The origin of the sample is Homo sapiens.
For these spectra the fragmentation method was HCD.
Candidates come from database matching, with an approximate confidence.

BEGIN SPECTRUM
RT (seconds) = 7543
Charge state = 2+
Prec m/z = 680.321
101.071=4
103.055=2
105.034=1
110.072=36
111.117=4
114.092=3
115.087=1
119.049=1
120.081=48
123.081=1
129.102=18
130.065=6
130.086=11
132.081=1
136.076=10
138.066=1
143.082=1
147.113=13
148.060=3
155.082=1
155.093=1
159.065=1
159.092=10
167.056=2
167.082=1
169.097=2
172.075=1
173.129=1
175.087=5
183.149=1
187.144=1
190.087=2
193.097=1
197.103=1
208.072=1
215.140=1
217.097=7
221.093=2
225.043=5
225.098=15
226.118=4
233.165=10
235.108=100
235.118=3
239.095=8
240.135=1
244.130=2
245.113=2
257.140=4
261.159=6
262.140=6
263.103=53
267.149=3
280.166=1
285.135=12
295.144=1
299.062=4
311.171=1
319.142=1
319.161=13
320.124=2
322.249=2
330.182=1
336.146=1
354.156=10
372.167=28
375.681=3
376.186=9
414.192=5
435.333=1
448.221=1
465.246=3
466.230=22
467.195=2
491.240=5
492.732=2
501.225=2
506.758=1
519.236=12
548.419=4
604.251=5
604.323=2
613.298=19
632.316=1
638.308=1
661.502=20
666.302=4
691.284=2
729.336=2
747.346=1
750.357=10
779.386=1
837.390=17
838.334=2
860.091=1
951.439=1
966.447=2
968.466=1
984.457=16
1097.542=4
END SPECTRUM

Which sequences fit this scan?
DFIFSHFFGDK, confident, 99%

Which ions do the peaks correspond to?
110.072 imm(H), 120.081 imm(F), 129.102 y1-H2O+, 130.086 y1-NH3+, 147.113 y1+, 197.103 int SH-CO, 225.098 int SH, 233.165 int FI-CO, 235.108 a2+, 244.130 y2-H2O+, 245.113 y2-NH3+, 257.140 int HF-CO, 261.159 int FI, 262.140 y2+, 263.103 b2+, 267.149 int FF-CO, 285.135 int HF, 295.144 int FF, 319.161 y3+, 320.124 int FGD, 354.156 int FSH-H2O, 372.167 int FSH, 375.681 y6++, 376.186 b3+, 448.221 y4-H2O+, 466.230 y4+, 467.195 int FFGD, 492.732 y8++, 519.236 int FSHF, 613.298 y5+, 729.336 b6-H2O+, 747.346 b6+, 750.357 y6+, 837.390 y7+, 966.447 y8-H2O+, 984.457 y8+, 1097.542 y9+